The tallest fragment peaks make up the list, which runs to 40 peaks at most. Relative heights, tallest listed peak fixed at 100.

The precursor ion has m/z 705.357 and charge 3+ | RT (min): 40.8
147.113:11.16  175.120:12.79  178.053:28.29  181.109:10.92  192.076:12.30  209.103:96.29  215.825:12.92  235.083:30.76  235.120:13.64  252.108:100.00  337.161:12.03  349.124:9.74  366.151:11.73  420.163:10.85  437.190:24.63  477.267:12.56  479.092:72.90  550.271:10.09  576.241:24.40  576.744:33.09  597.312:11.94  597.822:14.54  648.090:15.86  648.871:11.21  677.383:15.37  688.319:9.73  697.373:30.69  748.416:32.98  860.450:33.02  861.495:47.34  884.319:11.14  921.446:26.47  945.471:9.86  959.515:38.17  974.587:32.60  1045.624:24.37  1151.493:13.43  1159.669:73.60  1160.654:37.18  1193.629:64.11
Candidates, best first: {"AHQEVNLEPHVQEIEVSR": "90%"}
PTMs: none; Elemental formula: C90H144N28O31; Calculated monoisotopic mass: 2113.0552 Da; Matched intensity: 28%; Backbone bonds with an ion: 6 of 17; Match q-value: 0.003; Specificity: one end was not made by the enzyme
Peak annotations:
- 175.120: y1
- 860.450: y7
- 959.515: y8
- 1193.629: y10
- 597.312: y10 2+
- 209.103: b2
- 337.161: b3
- 921.446: b8
- 181.109: a2

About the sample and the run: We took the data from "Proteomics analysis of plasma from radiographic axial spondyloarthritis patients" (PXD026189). The sample is from Homo sapiens. Sample conditions: material: depleted plasma; treatment: adalimumab; clinical group: axial spondyloarthritis, responder. Proteins were subjected to digestion with trypsin. What were the spectra measured on? Q Exactive HF.